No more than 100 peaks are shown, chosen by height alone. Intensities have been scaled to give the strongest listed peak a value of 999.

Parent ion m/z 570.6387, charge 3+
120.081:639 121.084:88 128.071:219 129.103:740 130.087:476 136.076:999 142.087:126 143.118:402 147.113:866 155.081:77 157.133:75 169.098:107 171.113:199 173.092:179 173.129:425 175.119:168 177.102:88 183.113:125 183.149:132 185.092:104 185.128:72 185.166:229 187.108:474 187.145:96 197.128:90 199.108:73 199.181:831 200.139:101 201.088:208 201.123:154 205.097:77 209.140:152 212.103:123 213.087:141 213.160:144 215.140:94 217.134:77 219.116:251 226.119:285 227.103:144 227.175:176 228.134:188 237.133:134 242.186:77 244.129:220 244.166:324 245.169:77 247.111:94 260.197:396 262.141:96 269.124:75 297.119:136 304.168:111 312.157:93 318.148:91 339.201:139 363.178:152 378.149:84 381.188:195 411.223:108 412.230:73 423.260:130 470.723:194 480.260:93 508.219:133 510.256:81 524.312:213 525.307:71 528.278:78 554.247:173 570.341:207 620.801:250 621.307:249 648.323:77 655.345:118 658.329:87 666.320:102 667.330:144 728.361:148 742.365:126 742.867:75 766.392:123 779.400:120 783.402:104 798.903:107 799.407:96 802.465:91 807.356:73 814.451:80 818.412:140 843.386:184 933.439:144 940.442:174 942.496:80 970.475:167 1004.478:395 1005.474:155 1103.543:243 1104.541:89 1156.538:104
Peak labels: y1 = 147.11, y2 = 260.20, y3 = 423.26, y4 = 524.31, y5 = 655.35, y6 = 818.41, y7 = 933.44, y8 = 1004.48, y9 = 1103.54, y10++ = 620.80, y12++ = 742.37, y13++ = 798.90, b2 = 227.18, b9++ = 528.28, y1-H2O = 129.10, y1-NH3 = 130.09, y2-H2O = 242.19, a2 = 199.18, int. GK[+58.0055]H = 381.19, int. GK[+58.0055]HV = 480.26, imm(Y) = 136.08, y10++ iso1 = 621.31, y12++ iso1 = 742.87, y13++ iso1 = 799.41, y8 iso1 = 1005.47, y9 iso1 = 1104.54
Potential peptides:
* ILGK[+58.0055]HVADYMTYLK, 75%
* another sequence or form, 25%
Precursor neutral mass: 1708.894 Da

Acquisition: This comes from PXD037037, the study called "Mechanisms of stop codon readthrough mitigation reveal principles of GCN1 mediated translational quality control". The study covers Caenorhabditis elegans and Homo sapiens. The proteins had been digested by trypsin. MS/MS on Q Exactive HF, fragmentation by HCD.